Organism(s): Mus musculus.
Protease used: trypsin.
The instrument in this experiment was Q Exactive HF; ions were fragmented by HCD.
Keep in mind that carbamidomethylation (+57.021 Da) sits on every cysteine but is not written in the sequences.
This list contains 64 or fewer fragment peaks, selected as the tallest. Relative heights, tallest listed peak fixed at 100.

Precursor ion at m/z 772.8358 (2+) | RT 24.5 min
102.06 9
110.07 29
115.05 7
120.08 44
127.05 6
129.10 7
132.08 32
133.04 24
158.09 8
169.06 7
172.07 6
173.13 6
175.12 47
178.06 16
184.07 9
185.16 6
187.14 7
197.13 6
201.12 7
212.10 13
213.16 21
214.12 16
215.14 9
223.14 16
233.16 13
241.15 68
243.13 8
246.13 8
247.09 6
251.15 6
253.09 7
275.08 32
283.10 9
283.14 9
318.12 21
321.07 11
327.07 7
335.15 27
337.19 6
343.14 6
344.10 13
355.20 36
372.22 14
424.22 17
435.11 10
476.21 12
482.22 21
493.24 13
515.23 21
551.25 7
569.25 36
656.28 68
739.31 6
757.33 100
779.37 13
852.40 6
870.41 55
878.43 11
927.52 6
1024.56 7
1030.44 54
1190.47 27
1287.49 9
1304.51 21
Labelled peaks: {"Imm-F": 120.08, "Imm-C(cam)": 133.04, "y_1-17": 158.09, "y_1": 175.12, "internal LT-28": 187.14, "internal LT-18": 197.13, "a_2": 213.16, "internal VN": 214.12, "internal LT": 215.14, "b_2-18": 223.14, "b_2": 241.15, "internal NC-28": 247.09, "internal NC": 275.08, "y_2-17": 318.12, "internal CC": 321.07, "y_2": 335.15, "b_3-18": 337.19, "b_3": 355.20, "internal NCC": 435.11, "y_3": 482.22, "b_4": 515.23, "y_4": 569.25, "y_5": 656.28, "y_6": 757.33, "y_7-18": 852.40, "y_7": 870.41, "y_8": 1030.44, "y_9": 1190.47, "y_10-17": 1287.49, "y_10": 1304.51}
Interpretation: (+27.99)-LVNCCLTSSFCR, 85%; none of these, 15%
Chemical formula: C62H101N19O21S3
Theoretical neutral mass: 1543.6582 Da
Bond coverage: 10 of 11
Precursor neutral mass: 1543.657 Da